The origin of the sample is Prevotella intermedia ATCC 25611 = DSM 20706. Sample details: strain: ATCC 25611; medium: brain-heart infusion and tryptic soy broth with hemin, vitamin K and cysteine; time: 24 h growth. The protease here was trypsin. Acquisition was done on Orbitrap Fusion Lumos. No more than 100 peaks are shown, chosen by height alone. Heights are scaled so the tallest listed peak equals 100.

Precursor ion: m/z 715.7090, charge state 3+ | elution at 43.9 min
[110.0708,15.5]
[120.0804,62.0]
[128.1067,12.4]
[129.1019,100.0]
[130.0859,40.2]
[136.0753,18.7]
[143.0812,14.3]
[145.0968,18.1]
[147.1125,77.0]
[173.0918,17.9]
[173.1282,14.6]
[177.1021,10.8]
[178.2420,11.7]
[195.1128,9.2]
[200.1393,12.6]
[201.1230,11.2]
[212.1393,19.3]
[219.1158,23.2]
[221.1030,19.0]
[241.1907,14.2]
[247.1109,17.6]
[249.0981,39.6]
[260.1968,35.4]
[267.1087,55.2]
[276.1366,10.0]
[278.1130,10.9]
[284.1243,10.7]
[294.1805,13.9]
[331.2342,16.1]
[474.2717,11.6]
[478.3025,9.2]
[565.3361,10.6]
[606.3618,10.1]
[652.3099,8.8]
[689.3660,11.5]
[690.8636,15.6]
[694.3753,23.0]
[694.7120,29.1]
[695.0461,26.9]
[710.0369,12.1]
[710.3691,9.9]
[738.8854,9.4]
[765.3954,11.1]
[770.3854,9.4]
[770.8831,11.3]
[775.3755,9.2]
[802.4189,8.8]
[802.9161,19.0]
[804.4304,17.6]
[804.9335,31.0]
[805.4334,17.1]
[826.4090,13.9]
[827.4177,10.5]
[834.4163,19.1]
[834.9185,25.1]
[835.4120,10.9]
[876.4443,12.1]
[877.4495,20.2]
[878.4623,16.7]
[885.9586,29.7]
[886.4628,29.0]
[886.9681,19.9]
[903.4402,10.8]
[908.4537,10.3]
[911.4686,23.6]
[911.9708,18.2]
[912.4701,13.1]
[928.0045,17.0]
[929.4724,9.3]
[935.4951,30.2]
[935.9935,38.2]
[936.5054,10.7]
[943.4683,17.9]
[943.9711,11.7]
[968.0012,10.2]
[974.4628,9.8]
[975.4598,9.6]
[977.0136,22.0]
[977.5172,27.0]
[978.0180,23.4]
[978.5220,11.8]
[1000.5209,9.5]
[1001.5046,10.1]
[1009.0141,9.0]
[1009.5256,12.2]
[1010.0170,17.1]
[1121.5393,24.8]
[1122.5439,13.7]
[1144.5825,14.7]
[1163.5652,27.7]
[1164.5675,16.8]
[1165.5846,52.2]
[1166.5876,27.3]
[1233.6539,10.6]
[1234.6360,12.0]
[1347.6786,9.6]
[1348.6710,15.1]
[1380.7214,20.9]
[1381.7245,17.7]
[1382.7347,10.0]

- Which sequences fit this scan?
  KM[Dioxidation]VFNIFGADRIDQFAIK - strong

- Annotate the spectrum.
  147.1125 -> y1+; 260.1968 -> y2+; 331.2342 -> y3+; 478.3025 -> y4+; 606.3618 -> y5+; 1233.6539 -> y11+; 1380.7214 -> y12+; 690.8636 -> y12++; 804.4304 -> y14++; 1009.0141 -> y17++; 652.3099 -> b5+; 765.3954 -> b6+; 770.3854 -> b13++; 834.4163 -> b14++; 943.4683 -> b16++; 129.1019 -> y1-H2O+; 130.0859 -> y1-NH3+; 710.0369 -> p-NH3+++; 276.1366 -> internal FGA; 474.2717 -> internal VFNI; 120.0804 -> imm. F; 710.3691 -> p-NH3+++ isotope; 770.8831 -> b13++ isotope; 804.9335 -> y14++ isotope; 805.4334 -> y14++ 2nd isotope; 834.9185 -> b14++ isotope; 943.9711 -> b16++ isotope; 1381.7245 -> y12+ isotope; 1382.7347 -> y12+ 2nd isotope